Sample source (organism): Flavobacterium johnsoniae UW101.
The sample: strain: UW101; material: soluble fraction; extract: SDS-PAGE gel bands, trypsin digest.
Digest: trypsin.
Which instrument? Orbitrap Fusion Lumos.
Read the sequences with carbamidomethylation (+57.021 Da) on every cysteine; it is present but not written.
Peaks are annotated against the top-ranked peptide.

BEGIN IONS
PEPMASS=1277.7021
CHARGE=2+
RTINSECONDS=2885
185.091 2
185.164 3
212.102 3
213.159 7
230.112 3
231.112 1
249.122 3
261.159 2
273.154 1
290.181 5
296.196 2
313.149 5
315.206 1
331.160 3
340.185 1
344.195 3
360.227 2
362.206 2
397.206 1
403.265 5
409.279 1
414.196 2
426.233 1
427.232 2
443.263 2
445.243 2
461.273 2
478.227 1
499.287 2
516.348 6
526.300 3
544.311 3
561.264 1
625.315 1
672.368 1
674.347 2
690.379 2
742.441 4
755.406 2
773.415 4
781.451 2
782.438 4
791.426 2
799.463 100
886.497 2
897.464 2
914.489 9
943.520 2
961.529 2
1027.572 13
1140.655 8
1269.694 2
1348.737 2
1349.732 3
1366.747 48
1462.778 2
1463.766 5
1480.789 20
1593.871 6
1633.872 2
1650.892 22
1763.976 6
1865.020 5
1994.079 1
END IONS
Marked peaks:
mz,ion
290.181,y(2) +SR(me2)
403.265,y(3) +I
516.348,y(4) +I
742.441,y(6) +PE
799.463,y(7) +G
914.489,y(8) +D
1027.572,y(9) +L
1140.655,y(10) +I
1269.694,y(11) +E
1366.747,y(12) +P
1480.789,y(13) +N
1593.871,y(14) +L
1650.892,y(15) +G
1763.976,y(16) +L
1865.020,y(17) +T
213.159,b(2) +VL
360.227,b(3) +F
461.273,b(4) +T
690.379,b(6) +TQ
791.426,b(7) +T
961.529,b(9) +LG
273.154,y(2)-17
781.451,y(7)-18
782.438,y(7)-17
897.464,y(8)-17
1348.737,y(12)-18
1349.732,y(12)-17
1462.778,y(13)-18
1463.766,y(13)-17
1633.872,y(15)-17
443.263,b(4)-18
544.311,b(5)-18
672.368,b(6)-18
773.415,b(7)-18
886.497,b(8)-18
943.520,b(9)-18
185.164,a(2)
212.102,internal NP
230.112,internal TQ
231.112,internal FT-18
249.122,internal FT
261.159,internal LF
313.149,internal TTQ-18
331.160,internal TTQ
340.185,internal PEI
344.195,internal LFT-18
362.206,internal LFT
397.206,internal GPEI
478.227,internal FTTQ
625.315,internal PEILDG
Rank 1: VLFTTQTLGLNPEILDGPEIISR(me2) (prob. 90%)
Molecular formula: C116H192N28O36; Monoisotopic mass: 2553.4054 Da; Mass error: -6.2 ppm; Intensity explained: 93%; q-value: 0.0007; From protein: N-acetylglucosamine kinase-like protein (Fjoh_4589, A5FB36); Protein positions: 23-45; Taxon: Flavobacterium johnsoniae; Neutral mass: 2553.390 Da; Stretches of unproven order: V1-L2, T5-Q6, P18-E19, S22-R23